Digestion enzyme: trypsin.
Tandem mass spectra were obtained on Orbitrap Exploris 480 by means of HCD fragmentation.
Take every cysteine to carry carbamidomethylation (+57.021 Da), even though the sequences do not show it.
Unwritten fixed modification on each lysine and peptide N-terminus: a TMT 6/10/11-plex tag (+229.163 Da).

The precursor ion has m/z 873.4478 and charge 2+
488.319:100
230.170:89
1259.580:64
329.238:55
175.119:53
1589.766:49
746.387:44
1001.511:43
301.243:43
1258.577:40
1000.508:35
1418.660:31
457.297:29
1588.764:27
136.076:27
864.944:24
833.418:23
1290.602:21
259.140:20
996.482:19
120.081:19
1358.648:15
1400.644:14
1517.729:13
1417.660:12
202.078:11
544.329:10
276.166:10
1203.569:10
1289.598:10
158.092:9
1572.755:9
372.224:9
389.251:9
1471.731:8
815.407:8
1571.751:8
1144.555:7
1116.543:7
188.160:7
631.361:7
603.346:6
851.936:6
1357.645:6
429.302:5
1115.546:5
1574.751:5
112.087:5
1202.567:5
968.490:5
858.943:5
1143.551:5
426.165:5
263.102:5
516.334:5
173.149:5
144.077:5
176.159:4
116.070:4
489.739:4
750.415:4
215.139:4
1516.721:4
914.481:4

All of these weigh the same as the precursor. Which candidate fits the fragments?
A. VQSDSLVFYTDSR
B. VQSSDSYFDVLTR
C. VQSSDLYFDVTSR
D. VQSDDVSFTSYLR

Candidate B.

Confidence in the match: almost certain
What each peak is: 112.087: imm(R-NH3), 120.081: imm(F), 136.076: imm(Y), 158.092: y1-NH3, 175.119: y1, 215.139: int. LT, 230.170: tag ion, 259.140: y2-NH3, 263.102: int. FD, 276.166: y2, 301.243: a1, 329.238: b1, 372.224: y3-NH3, 389.251: y3, 426.165: int. YFD, 429.302: a2, 457.297: b2, 488.319: y4, 516.334: a3, 544.329: b3, 603.346: y5, 631.361: b4, 746.387: b5, 750.415: y6, 815.407: b6-H2O, 833.418: b6, 968.490: a7, 996.482: b7, 1000.508: y8, 1001.511: y8 isotope, 1115.546: y9, 1116.543: y9 isotope, 1143.551: b8, 1202.567: y10, 1258.577: b9, 1289.598: y11, 1357.645: b10, 1400.644: y12-NH3, 1417.660: y12